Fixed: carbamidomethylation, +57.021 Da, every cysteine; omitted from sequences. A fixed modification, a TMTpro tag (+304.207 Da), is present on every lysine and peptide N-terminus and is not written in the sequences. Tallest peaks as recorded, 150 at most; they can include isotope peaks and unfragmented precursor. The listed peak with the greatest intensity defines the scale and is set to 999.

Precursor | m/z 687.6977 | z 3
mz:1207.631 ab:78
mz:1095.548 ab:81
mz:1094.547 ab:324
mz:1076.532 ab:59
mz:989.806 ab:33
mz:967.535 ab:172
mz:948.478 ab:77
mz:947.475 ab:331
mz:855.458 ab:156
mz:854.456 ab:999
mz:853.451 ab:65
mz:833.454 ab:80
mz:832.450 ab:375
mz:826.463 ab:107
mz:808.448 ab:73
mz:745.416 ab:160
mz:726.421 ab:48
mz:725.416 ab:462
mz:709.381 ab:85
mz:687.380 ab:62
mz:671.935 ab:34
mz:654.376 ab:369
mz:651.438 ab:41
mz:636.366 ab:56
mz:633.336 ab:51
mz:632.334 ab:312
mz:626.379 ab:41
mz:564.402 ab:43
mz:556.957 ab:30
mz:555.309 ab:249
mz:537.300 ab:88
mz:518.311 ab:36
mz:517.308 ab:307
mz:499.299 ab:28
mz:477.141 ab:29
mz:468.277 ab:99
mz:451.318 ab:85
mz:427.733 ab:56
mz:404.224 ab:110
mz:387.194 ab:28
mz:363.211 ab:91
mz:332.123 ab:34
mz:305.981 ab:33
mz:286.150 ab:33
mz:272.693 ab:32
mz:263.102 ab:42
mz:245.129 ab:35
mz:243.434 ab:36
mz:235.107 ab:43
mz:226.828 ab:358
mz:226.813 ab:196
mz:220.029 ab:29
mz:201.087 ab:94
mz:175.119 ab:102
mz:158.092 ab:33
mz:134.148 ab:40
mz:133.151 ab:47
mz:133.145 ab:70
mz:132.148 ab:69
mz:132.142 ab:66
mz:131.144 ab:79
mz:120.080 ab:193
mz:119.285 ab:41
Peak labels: 175.119 [y1], 404.224 [y3], 517.308 [y4], 632.334 [y5], 745.416 [y6], 832.450 [y7], 947.475 [y8], 1094.547 [y9], 1207.631 [y10], 468.277 [b1], 555.309 [b2], 654.376 [b3], 725.416 [b4], 854.456 [b5], 967.535 [b6], 158.092 [y1-NH3], 286.150 [y2-NH3], 387.194 [y3-NH3], 499.299 [y4-H2O], 1076.532 [y9-H2O], 537.300 [b2-H2O], 636.366 [b3-H2O], 626.379 [a3], 826.463 [a5], 201.087 [internal-AE], 235.107 [internal-FD-CO], 263.102 [internal-FD], 120.080 [imm. F], 131.144 [reporter ion], 132.142 [reporter ion], 132.148 [reporter ion], 133.145 [reporter ion], 133.151 [reporter ion], 134.148 [reporter ion], 518.311 [y4 13C], 633.336 [y5 13C], 726.421 [b4 13C], 833.454 [y7 13C], 855.458 [b5 13C], 948.478 [y8 13C], 1095.548 [y9 13C]
Assignment: YSVAEIFDSIDLTQR [firm, 99%]
Modified residues: only the fixed ones; Calculated mass: 2060.0751 Da; Precursor error: -1.8 ppm; Share of listed intensity explained: 80%; Bond coverage: 13 of 14; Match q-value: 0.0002

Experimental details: The proteins had been digested by trypsin. Instrument of acquisition: Orbitrap Fusion Lumos.